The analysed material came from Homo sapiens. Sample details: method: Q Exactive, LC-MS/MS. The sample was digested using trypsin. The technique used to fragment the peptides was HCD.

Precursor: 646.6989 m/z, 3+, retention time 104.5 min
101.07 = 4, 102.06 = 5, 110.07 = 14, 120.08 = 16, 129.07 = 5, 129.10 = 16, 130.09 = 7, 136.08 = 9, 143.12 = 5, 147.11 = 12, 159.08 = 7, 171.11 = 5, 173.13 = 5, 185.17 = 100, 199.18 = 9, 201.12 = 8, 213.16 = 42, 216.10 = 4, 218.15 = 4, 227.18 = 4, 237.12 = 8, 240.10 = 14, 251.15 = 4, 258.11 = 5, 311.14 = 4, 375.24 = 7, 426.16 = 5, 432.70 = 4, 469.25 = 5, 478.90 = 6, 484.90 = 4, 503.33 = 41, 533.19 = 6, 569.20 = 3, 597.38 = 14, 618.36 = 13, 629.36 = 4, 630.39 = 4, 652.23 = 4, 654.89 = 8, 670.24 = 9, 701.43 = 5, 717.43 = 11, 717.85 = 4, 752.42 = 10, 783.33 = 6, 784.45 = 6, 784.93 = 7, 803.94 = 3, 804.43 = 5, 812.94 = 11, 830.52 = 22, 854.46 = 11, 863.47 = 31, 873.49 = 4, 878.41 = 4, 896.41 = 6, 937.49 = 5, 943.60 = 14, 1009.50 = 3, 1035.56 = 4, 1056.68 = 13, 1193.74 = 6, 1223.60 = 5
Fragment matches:
H immonium	110.07
y1-H2O	129.10
y1-NH3	130.09
y1	147.11
int TG	159.08
int VT-CO	173.13
a2	185.17
int LI-CO	199.18
int VT	201.12
b2	213.16
int TGG	216.10
int LI	227.18
int HL	251.15
b9-H2O++	432.70
y4	503.33
y10++	597.38
y5	618.36
y11++	654.89
y6	717.43
y15-H2O++	803.94
y15-NH3++	804.43
y15++	812.94
y7	830.52
y16-H2O++	854.46
y16++	863.47
y8	943.60
y9	1056.68
y10	1193.74
Assignment: IVTGGSDN[+0.9840]HLILVDLRSK 99%
PTMs: deamidation on N8
Mass error: +8.6 ppm
Matched intensity: 68%
Bonds covered: 11 of 17
Residues the ladder does not order: I1-V2, G4-D7, L15-S17